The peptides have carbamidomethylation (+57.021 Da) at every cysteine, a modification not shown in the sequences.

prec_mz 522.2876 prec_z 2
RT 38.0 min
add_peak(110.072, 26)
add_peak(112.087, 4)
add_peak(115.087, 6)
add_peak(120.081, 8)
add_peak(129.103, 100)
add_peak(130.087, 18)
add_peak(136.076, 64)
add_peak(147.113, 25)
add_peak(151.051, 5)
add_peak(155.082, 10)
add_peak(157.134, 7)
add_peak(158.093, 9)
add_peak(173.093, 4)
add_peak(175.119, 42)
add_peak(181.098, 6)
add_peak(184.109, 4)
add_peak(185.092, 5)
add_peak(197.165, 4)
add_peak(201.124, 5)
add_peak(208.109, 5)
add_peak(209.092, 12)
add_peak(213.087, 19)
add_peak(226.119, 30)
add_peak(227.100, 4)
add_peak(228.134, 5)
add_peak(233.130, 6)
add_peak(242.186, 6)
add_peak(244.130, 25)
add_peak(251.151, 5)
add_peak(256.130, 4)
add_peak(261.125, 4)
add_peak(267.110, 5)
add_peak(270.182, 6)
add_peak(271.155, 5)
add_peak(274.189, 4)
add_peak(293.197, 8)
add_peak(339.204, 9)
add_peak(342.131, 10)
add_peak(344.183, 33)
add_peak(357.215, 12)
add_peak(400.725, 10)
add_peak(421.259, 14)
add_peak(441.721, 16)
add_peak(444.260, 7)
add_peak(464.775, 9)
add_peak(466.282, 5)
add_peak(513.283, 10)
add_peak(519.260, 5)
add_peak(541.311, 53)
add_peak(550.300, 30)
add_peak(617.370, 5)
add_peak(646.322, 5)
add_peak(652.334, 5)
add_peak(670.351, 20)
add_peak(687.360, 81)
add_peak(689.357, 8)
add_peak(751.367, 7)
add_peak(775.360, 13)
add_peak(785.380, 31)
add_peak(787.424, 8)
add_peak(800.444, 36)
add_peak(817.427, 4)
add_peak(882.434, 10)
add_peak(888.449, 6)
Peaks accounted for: immonium H = 110.07 | immonium R-NH3 = 112.09 | immonium F = 120.08 | y(1)-NH3 = 158.09 | y(1) = 175.12 | b(2)-H2O = 226.12 | internal KI = 242.19 | b(2) = 244.13 | internal IH = 251.15 | internal HE = 267.11 | y(2) = 274.19 | b(3)-H2O = 339.20 | y(5) 2+ = 344.18 | b(3) = 357.22 | y(6) 2+ = 400.73 | y(3) = 421.26 | y(7) 2+ = 464.78 | parent-H2O 2+ = 513.28 | y(4) = 550.30 | y(5) = 687.36 | y(6) = 800.44
Call: DKIHEFVR
Assignment confidence: 0.99
Other contenders: none close
Chemical formula: C47H74N14O13 | Intensity explained: 42% | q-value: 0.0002 | Order not fixed by the main ion series: none
Probable second peptide in the scan: YPDEPPTAR, 2+, precursor 523.25. Ions: b(2) = 261.13 | y(4) = 444.26 | y(5) = 541.31 | y(6) = 670.35 | y(7) = 785.38 | y(8) = 882.43

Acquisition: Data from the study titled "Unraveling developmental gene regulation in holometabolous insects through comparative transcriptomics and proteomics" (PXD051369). The sample analysed here came from Bombyx mori. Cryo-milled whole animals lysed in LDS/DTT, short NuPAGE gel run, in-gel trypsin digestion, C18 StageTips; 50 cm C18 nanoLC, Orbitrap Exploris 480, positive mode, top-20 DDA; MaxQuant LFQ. Sample conditions: material: whole animal; time: pupa, day 3 post-pupation; stage: pupa. Protease for the digest: trypsin. The peptide ions were fragmented by HCD; the mass spectrometer was Orbitrap Exploris 480.